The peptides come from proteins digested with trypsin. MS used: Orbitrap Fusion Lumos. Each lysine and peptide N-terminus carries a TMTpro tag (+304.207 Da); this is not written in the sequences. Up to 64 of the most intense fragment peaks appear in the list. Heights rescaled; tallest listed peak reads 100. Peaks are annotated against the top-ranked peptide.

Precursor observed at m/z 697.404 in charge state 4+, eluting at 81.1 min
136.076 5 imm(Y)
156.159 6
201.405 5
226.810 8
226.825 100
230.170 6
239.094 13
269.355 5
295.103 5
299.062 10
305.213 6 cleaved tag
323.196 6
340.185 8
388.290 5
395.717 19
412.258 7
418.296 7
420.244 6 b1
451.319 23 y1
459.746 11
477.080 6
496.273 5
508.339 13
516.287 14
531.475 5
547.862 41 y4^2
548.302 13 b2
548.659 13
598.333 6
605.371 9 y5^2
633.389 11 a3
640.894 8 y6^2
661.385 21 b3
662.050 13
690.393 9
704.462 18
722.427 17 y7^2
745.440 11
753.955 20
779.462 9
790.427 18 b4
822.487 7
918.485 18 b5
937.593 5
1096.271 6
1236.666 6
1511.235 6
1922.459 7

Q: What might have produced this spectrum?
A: DQLEQLAQLYADPNKK (0.99)

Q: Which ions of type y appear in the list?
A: y1, y4, y5, y6 and y7.

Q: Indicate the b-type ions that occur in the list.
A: b1, b2, b3, b4 and b5.

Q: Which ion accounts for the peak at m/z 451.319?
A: That peak, m/z 451.319, is y1: the last residue (K), charge 1+.